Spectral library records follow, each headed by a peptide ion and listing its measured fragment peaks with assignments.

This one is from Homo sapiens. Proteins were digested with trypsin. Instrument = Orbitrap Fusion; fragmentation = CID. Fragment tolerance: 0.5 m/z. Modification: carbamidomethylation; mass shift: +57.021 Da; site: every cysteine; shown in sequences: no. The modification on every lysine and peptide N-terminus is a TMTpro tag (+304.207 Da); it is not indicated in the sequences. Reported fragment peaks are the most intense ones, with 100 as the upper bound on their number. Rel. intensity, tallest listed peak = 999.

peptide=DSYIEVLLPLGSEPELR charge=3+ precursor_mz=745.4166
268.2 / 13
288.2 / 12
451.4 / 13
456.8 / 89 (b5(2+))
466.2 / 45
467.2 / 12
484.2 / 24
490.3 / 21
492.6 / 10
499.5 / 277 (y9(2+))
505.7 / 26
506.4 / 522 (b6(2+))
514.3 / 212 (y4)
515.3 / 35 (y4 isotope)
555.9 / 56 (y10(2+))
562.2 / 42
563.0 / 999 (b7(2+))
564.3 / 22
579.3 / 10
618.4 / 12
619.3 / 565 (b8(2+))
619.9 / 207
643.3 / 64 (y5)
644.4 / 12 (y5 isotope)
667.7 / 21
668.3 / 38
670.2 / 19
710.3 / 10
712.4 / 13
723.9 / 33
724.8 / 47
727.2 / 16
728.1 / 11
730.4 / 87 (y6)
731.4 / 34 (y6 isotope)
733.5 / 15
736.2 / 13
753.2 / 51 (b11(2+))
782.8 / 12
783.5 / 11
787.5 / 164 (y7)
788.4 / 53 (y7 isotope)
796.4 / 23 (b12(2+))
797.1 / 18
823.4 / 14
849.0 / 13
852.2 / 48 (b13-H2O(2+))
857.1 / 10
861.2 / 27 (b13(2+))
900.5 / 27 (y8)
912.5 / 81 (b5)
913.5 / 15 (b5 isotope)
979.6 / 44 (y9-H2O)
980.6 / 11 (y9-H2O isotope)
997.5 / 782 (y9)
998.5 / 342 (y9 isotope)
999.6 / 19
1011.6 / 73 (b6)
1012.6 / 22 (b6 isotope)
1110.6 / 58 (y10)
1111.6 / 25 (y10 isotope)
1124.7 / 64 (b7)
1125.7 / 31 (b7 isotope)
1223.7 / 12 (y11)
1236.8 / 25
1237.8 / 232 (b8)
1238.8 / 92 (b8 isotope)
P(correct): 0.99

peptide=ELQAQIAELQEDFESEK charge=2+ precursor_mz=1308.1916
434.2 / 108 (b1)
451.4 / 219 (y1)
452.3 / 69 (y1 isotope)
547.4 / 150 (b2)
580.5 / 82 (y2)
667.5 / 300 (y3)
668.5 / 81 (y3 isotope)
675.4 / 337 (b3)
676.3 / 85 (b3 isotope)
746.5 / 337 (b4)
747.5 / 61 (b4 isotope)
763.5 / 77
796.4 / 133 (y4)
807.3 / 58
846.5 / 68 (a5)
874.5 / 603 (b5)
875.5 / 285 (b5 isotope)
933.6 / 81
943.6 / 539 (y5)
944.5 / 195 (y5 isotope)
945.5 / 55
959.6 / 95 (a6)
987.6 / 768 (b6)
988.6 / 384 (b6 isotope)
989.6 / 67
1040.6 / 81 (y6-H2O or b7-H2O)
1041.7 / 62
1058.6 / 790 (b7 or y6)
1059.6 / 378
1060.6 / 80
1127.6 / 272
1128.8 / 79
1156.5 / 107
1169.7 / 89 (b8-H2O)
1174.2 / 68
1187.6 / 999 (y7)
1188.6 / 674 (y7 isotope)
1189.7 / 105
1193.5 / 72
1194.3 / 139
1196.7 / 73
1216.9 / 147
1218.0 / 160
1218.9 / 60
1224.7 / 61
1230.5 / 72
1235.9 / 119
1238.2 / 58
1242.8 / 66
1247.3 / 54
1248.3 / 145
1263.0 / 71
1266.8 / 65
1268.6 / 70
1272.9 / 80
1276.5 / 93
1281.7 / 472
1282.7 / 72
1283.7 / 66
1284.8 / 55
1290.5 / 130
1291.4 / 123
1298.7 / 108 (y8-NH3)
1317.9 / 54
1399.1 / 591
1400.0 / 846
1401.0 / 158
1401.8 / 68
1428.8 / 749 (y9)
1429.8 / 667 (y9 isotope)
1430.8 / 80
1539.8 / 114 (b11-H2O or y10-H2O)
1540.8 / 128 (b11-NH3)
1541.8 / 66 (b11-NH3 isotope)
1545.1 / 76
1557.8 / 460 (y10)
1558.8 / 409 (y10 isotope)
1559.7 / 89
1594.7 / 72
1611.9 / 68 (y11-NH3)
1613.6 / 70
1628.8 / 652 (y11)
1629.8 / 538 (y11 isotope)
1630.9 / 126
1647.5 / 194
1672.9 / 307 (b12)
1673.9 / 370 (b12 isotope)
1674.9 / 85
1742.0 / 255 (y12)
1742.9 / 219 (y12 isotope)
1820.0 / 73 (b13)
1820.9 / 85 (b13 isotope)
1852.7 / 94
1853.9 / 64
1870.0 / 86 (y13)
1871.0 / 101 (y13 isotope)
1941.0 / 195 (y14)
1942.0 / 178 (y14 isotope)
1949.0 / 134 (b14)
1950.0 / 241
P(correct): 0.99

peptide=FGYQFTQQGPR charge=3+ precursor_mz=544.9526
272.2 / 201 (y2)
322.6 / 67
329.2 / 423 (y3)
330.3 / 53
336.8 / 183
343.8 / 141 (y6(2+))
345.3 / 94
400.6 / 350
401.2 / 101
408.4 / 138
417.3 / 232 (y7(2+))
418.2 / 45
431.2 / 42
451.3 / 114
452.3 / 62
457.3 / 304 (y4)
458.4 / 115 (y4 isotope)
459.3 / 41
463.9 / 57
472.5 / 85
474.4 / 416 (b5(2+))
478.9 / 95
481.4 / 196 (y8(2+) or a2)
486.3 / 42
487.8 / 80
492.4 / 82
500.1 / 46
502.5 / 53
505.0 / 54
508.3 / 62
509.4 / 207 (b2)
510.6 / 85 (b2 isotope)
511.4 / 61
516.0 / 277
517.1 / 69
518.9 / 66
520.9 / 53
521.8 / 62
522.6 / 59
523.4 / 45
524.1 / 59
524.9 / 807 (b6(2+))
526.2 / 63
527.3 / 131
528.4 / 79
529.1 / 153
530.0 / 62
531.1 / 293
532.0 / 173
532.9 / 90
533.5 / 609
534.2 / 55
535.0 / 175
535.8 / 164
536.4 / 174
537.5 / 95
538.3 / 87
539.0 / 999 (parent-H2O(3+))
557.7 / 115
564.3 / 47
579.7 / 89
580.4 / 106
585.3 / 249 (y5)
586.4 / 63 (y5 isotope)
588.9 / 212 (b7(2+))
591.6 / 49
592.3 / 41
597.2 / 61
608.8 / 57
616.6 / 43
622.1 / 46
623.3 / 48
627.5 / 51
635.4 / 49
636.7 / 65
638.0 / 43
640.4 / 43
644.3 / 88 (a3)
652.7 / 345 (b8(2+))
653.4 / 232
672.3 / 312 (b3)
673.4 / 155 (b3 isotope)
674.5 / 52
678.5 / 65
681.5 / 673 (b9(2+))
682.3 / 85
686.4 / 292 (y6)
687.3 / 122 (y6 isotope)
729.7 / 45
737.9 / 49
738.9 / 42
800.4 / 289 (b4)
801.4 / 144 (b4 isotope)
815.3 / 63
816.4 / 88 (y7-NH3)
833.4 / 305 (y7)
834.4 / 127 (y7 isotope)
947.5 / 111 (b5)
948.5 / 42 (b5 isotope)
1048.6 / 44 (b6)
P(correct): 0.99

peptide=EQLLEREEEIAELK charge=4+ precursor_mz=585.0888
201.0 / 24
282.7 / 100 (y2(2+))
305.2 / 13
314.2 / 25
321.2 / 12
338.4 / 54
347.3 / 30 (y3(2+))
382.7 / 23
388.3 / 45
405.2 / 10
450.4 / 71
451.3 / 882 (y1)
452.3 / 209 (y1 isotope)
453.3 / 20
485.1 / 18
487.5 / 12
507.4 / 12
509.4 / 10
511.0 / 13
515.9 / 24
516.8 / 15
519.0 / 11
525.6 / 81
526.3 / 14
527.2 / 11
535.8 / 59
536.9 / 14
537.9 / 24
543.9 / 18
545.1 / 14
546.2 / 19
549.2 / 433
550.2 / 13
551.9 / 17
553.3 / 13
562.4 / 14
563.5 / 21
564.4 / 159 (y2)
565.3 / 48 (y2 isotope)
567.2 / 80
568.0 / 24
572.2 / 17
573.3 / 15
574.5 / 13
575.9 / 17
576.6 / 80
577.3 / 13
592.2 / 270
592.9 / 64
596.3 / 19
629.8 / 647
630.4 / 390
643.6 / 14
652.5 / 34
666.3 / 17
675.4 / 14
693.5 / 49 (y3)
694.4 / 13 (y3 isotope)
731.0 / 155 (b9(2+))
732.0 / 45
778.9 / 11
787.6 / 367 (b10(2+))
788.6 / 65
814.5 / 17
823.3 / 325 (b11(2+))
824.2 / 71
887.7 / 999 (b12(2+))
888.6 / 454
889.6 / 20
P(correct): 0.99

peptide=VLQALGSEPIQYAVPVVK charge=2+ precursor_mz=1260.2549
451.3 / 36 (y1)
517.3 / 12
550.4 / 24 (y2)
645.4 / 18
716.5 / 25 (b4)
745.6 / 17
746.6 / 260 (y4)
747.6 / 29 (y4 isotope)
802.7 / 11
829.6 / 37 (b5)
845.6 / 21 (y5)
886.7 / 17
916.7 / 27 (y6)
951.7 / 18
973.6 / 23 (b7)
990.9 / 12
991.8 / 15
1019.2 / 20
1029.2 / 39
1038.8 / 16
1065.0 / 13
1079.7 / 28 (y7)
1080.8 / 14 (y7 isotope)
1081.9 / 18
1084.6 / 36 (b8-H2O)
1101.5 / 10
1102.6 / 115 (b8)
1103.7 / 25 (b8 isotope)
1125.9 / 11
1138.8 / 21
1150.4 / 16
1177.2 / 15
1178.3 / 13
1179.3 / 33
1190.6 / 16
1197.3 / 11
1198.5 / 51
1199.6 / 31 (b9)
1207.7 / 22 (y8)
1211.5 / 19
1213.4 / 11
1217.6 / 17
1218.7 / 27
1219.6 / 32
1228.1 / 48
1229.0 / 12
1235.2 / 999
1236.6 / 28
1240.3 / 11
1312.8 / 30 (b10)
1321.1 / 12
1322.0 / 254
1322.9 / 192
1323.8 / 62
1324.8 / 20
1382.0 / 74
1382.9 / 39
1417.9 / 81 (y10)
1418.9 / 26 (y10 isotope)
1420.1 / 12
1440.8 / 28 (b11)
1441.7 / 13 (b11 isotope)
1528.0 / 45
1529.0 / 41
1529.9 / 16
1546.9 / 13
1603.9 / 27 (b12)
1604.9 / 13 (b12 isotope)
1674.9 / 50 (b13)
1675.9 / 15 (b13 isotope)
1690.9 / 40 (y13)
1691.9 / 11 (y13 isotope)
1755.9 / 11
1773.1 / 15
1774.0 / 235 (b14)
1775.0 / 85 (b14 isotope)
1804.0 / 11
1970.1 / 14 (b16)
P(correct): 0.99